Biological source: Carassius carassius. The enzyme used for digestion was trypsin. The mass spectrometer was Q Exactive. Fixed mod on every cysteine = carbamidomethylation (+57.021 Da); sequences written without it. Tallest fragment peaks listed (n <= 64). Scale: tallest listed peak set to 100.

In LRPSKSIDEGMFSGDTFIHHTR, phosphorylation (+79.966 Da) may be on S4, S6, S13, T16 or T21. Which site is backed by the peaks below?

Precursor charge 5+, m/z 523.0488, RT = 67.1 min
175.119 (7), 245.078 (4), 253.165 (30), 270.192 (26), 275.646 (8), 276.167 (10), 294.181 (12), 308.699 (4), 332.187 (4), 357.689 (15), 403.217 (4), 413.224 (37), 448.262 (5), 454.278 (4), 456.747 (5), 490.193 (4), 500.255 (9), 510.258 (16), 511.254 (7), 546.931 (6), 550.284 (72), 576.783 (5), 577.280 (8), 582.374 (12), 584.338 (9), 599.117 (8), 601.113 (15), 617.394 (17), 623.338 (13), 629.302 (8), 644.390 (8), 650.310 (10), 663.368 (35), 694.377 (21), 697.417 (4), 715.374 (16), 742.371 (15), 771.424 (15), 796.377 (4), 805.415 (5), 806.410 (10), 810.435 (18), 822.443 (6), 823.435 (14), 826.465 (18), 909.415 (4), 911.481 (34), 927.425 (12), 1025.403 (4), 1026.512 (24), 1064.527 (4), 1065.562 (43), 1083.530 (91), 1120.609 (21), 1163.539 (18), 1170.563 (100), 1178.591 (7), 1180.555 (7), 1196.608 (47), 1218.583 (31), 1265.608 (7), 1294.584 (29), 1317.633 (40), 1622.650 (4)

The evidence from b(4) at 454.278 and b(5) at 582.374 fits S6 and not S4. The ion evidence from y(10) at 1170.563, b(11) at 1294.584 and y(11) at 1317.633 matches a modified S6 and not a modification on S13. The evidence from y(9) at 1083.530, y(10) at 1170.563 and y(11) at 1317.633 fits S6 and not T16. It sits on S6: LRPSKS(ph)IDEGMFSGDTFIHHTR.

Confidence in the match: 98%
Ions assigned:
y(1) 175.119
internal DE 245.078
b(2)-NH3 253.165
b(2) 270.192
y(4)(2+) 275.646
y(2) 276.167
y(5)(2+) 332.187
y(3) 413.224
b(4) 454.278
y(4) 550.284
y(10)-H2O(2+) 576.783
b(5) 582.374
y(11)-H2O(2+) 650.310
y(5) 663.368
y(6) 810.435
y(7) 911.481
y(8) 1026.512
b(10)-H3PO4 1065.562
y(9) 1083.530
b(10) 1163.539
y(10) 1170.563
b(11)-H3PO4 1196.608
b(11) 1294.584
y(11) 1317.633